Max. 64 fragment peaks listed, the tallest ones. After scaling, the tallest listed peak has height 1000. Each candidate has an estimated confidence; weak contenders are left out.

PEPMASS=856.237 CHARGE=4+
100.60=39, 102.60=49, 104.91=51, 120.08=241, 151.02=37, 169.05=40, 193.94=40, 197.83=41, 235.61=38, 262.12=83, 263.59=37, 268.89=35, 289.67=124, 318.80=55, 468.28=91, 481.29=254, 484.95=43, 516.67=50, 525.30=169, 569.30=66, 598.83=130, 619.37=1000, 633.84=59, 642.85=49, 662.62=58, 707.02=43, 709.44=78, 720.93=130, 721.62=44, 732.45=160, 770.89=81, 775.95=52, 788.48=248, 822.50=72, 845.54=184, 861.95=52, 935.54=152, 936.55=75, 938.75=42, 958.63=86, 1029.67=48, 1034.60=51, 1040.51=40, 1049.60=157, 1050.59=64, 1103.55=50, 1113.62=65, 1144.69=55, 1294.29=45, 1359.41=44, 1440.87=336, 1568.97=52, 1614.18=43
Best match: NRPLPPLFNFSAGELSIQPSLNAILIPPHLR
Posterior probability: 0.90
Mods: none
Explained intensity: 72%
Backbone bonds with an ion: 13 of 30
Protein match: Glycogen synthase kinase-3 alpha (GSK3A, P49840)
Protein positions: 416-446
Protein's organism: Homo sapiens
Observed mass: 3420.919 Da
Assignments:
100.60=39 <?>, 102.60=49 <?>, 104.91=51 <?>, 120.08=241 <imm(F)>, 151.02=37 <?>, 169.05=40 <?>, 193.94=40 <?>, 197.83=41 <?>, 235.61=38 <?>, 262.12=83 <int FN>, 263.59=37 <?>, 268.89=35 <?>, 289.67=124 <b(5)^2+>, 318.80=55 <?>, 468.28=91 <b(8)^2+>, 481.29=254 <b(4)>, 484.95=43 <?>, 516.67=50 <?>, 525.30=169 <b(9)^2+>, 569.30=66 <?>, 598.83=130 <b(10)^2+>, 619.37=1000 <y(5)>, 633.84=59 <b(11)-17^2+>, 642.85=49 <?>, 662.62=58 <?>, 707.02=43 <?>, 709.44=78 <?>, 720.93=130 <y(13)^2+>, 721.62=44 <?>, 732.45=160 <y(6)>, 770.89=81 <b(14)^2+>, 775.95=52 <y(14)-18^2+>, 788.48=248 <b(7)>, 822.50=72 <?>, 845.54=184 <y(7)>, 861.95=52 <b(16)-18^2+>, 935.54=152 <b(8)>, 936.55=75 <?>, 938.75=42 <?>, 958.63=86 <y(8)>, 1029.67=48 <?>, 1034.60=51 <y(19)^2+>, 1040.51=40 <?>, 1049.60=157 <b(9)>, 1050.59=64 <?>, 1103.55=50 <?>, 1113.62=65 <y(21)^2+>, 1144.69=55 <?>, 1294.29=45 <?>, 1359.41=44 <?>, 1440.87=336 <y(13)>, 1568.97=52 <?>, 1614.18=43 <?>

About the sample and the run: The biological source of the sample is Homo sapiens. Fragmentation = HCD.